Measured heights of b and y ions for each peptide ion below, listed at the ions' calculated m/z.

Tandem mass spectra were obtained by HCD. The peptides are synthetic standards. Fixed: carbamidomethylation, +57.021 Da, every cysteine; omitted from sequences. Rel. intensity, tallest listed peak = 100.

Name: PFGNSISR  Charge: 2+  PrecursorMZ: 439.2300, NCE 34
175.119 100 y1+
245.128 5 b2+
262.151 3 y2+
302.150 2 b3+
375.235 5 y3+
462.267 4 y4+
576.310 3 y5+
616.309 4 b6+
633.331 44 y6+
780.400 40 y7+

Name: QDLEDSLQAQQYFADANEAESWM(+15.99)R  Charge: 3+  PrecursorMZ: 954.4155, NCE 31
175.119 82 y1+
244.093 56 b2+
298.136 25 y4++
322.154 27 y2+
357.177 61 b3+
486.219 42 b4+
555.238 11 y9++
595.266 68 y4+
601.246 27 b5+
648.270 31 y11++
688.278 24 b6+
724.308 69 y5+
795.345 100 y6+
801.362 69 b7+
924.388 27 y7+
929.421 20 b8+
1000.458 21 b9+
1038.431 37 y8+
1109.468 56 y9+
1128.517 13 b10+
1224.495 57 y10+
1256.575 2 b11+
1295.532 51 y11+
1419.639 1 b12+
1442.600 22 y12+
1605.664 23 y13+

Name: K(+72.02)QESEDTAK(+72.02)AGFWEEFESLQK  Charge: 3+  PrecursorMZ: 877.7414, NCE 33
147.113 29 y1+
275.171 21 y2+
329.182 64 b2+
388.255 21 y3+
458.225 25 b3+
475.287 70 y4+
545.257 17 b4+
581.267 19 b9++
604.330 33 y5+
616.786 15 b10++
645.296 8 b11++
674.299 18 b5+
751.398 56 y6+
789.326 25 b6+
880.441 55 y7+
890.374 22 b7+
961.411 65 b8+
1009.484 100 y8+
1161.527 15 b9+
1195.563 84 y9+
1232.564 14 b10+
1289.586 11 b11+
1342.631 25 y10+
1399.653 68 y11+
1470.690 35 y12+

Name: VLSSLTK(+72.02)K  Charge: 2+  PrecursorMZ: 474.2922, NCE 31
147.113 16 y1+
213.160 39 b2+
300.192 8 b3+
347.229 18 y2+
424.758 2 y7++
448.277 16 y3+
561.361 6 y4+
648.393 11 y5+
735.425 100 y6+
848.509 12 y7+

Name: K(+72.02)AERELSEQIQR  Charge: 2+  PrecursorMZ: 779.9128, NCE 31
175.119 100 y1+
272.160 20 b2+
303.178 4 y2+
401.203 6 b3+
416.262 5 y3+
544.320 23 y4+
557.304 4 b4+
572.286 13 b9++
579.815 34 y9++
644.336 5 y10++
686.347 1 b5+
692.857 4 b11++
760.395 12 y6+
799.431 6 b6+
873.479 10 y7+
886.463 4 b7+
1002.521 7 y8+
1015.505 19 b8+
1143.564 11 b9+
1256.648 7 b10+
1358.702 1 y11+
1384.707 11 b11+

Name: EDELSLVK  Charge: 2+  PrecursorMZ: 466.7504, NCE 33
147.113 69 y1+
223.652 2 y4++
245.077 20 b2+
246.181 61 y2+
359.265 19 y3+
374.119 3 b3+
446.297 100 y4+
559.381 40 y5+
688.424 24 y6+
803.451 10 y7+

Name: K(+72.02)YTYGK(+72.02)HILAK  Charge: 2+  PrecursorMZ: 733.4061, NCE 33
147.113 26 y1+
218.150 32 y2+
331.234 27 y3+
364.187 37 b2+
444.318 12 y4+
465.234 47 b3+
501.293 8 y8++
511.751 11 b7++
551.816 4 y9++
581.377 23 y5+
633.348 4 y10++
781.493 7 y6+
838.515 40 y7+
1001.578 32 y8+
1022.494 17 b7+
1102.625 100 y9+
1135.578 11 b8+
1248.662 10 b9+
1265.689 27 y10+

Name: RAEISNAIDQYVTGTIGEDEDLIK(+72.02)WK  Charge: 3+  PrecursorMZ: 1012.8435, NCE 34
147.113 76 y1+
333.192 42 y2+
533.308 58 y3+
631.312 44 b11++
646.392 31 y4+
742.384 45 b7+
895.458 100 b17++
970.495 54 b9+
1098.554 69 b10+
1261.617 36 b11+
1304.637 59 y10+